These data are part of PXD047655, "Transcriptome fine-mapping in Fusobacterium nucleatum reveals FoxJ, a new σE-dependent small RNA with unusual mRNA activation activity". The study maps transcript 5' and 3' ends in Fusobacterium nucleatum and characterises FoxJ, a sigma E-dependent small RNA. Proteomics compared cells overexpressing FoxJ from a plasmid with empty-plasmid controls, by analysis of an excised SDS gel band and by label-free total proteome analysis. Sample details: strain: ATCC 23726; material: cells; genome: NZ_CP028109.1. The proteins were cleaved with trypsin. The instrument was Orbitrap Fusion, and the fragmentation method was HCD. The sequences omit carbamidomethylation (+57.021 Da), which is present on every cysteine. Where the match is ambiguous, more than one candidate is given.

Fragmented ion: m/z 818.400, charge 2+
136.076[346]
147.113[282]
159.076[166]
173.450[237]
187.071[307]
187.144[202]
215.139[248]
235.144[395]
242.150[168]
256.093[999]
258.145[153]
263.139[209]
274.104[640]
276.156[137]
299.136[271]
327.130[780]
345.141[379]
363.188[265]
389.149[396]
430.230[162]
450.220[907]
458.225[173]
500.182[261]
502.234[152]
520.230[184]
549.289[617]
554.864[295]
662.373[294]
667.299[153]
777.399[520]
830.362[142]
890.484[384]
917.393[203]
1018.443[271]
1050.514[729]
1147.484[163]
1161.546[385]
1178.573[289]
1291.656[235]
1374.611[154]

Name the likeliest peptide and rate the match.
ADSALQCIDIVSSEK
Match confidence: 99%

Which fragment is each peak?
mz,ion
147.113,y1
276.156,y2
363.188,y3
450.220,y4
549.289,y5
662.373,y6
777.399,y7
890.484,y8
1050.514,y9
1178.573,y10
1291.656,y11
187.071,b2
274.104,b3
345.141,b4
458.225,b5
258.145,y2-H2O
1161.546,y10-NH3
256.093,b3-H2O
327.130,b4-H2O
159.076,a2
430.230,a5
242.150,int(LQ)
389.149,int(CID)
502.234,int(CIDI)

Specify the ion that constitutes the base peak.
Assignment for m/z 256.093: b3-H2O, i.e. the first 3 residues (ADS), charge 1+ after loss of water.

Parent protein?
Phosphoribosylformylglycinamidine synthase (purL, D5RA32), residues 99 to 113.

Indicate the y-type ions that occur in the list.
y1, y2, y3, y4, y5, y6, y7, y8, y9, y10 and y11.

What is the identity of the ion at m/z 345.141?
m/z 345.141 is due to b4, that is, the first 4 residues (ADSA), charge 1+.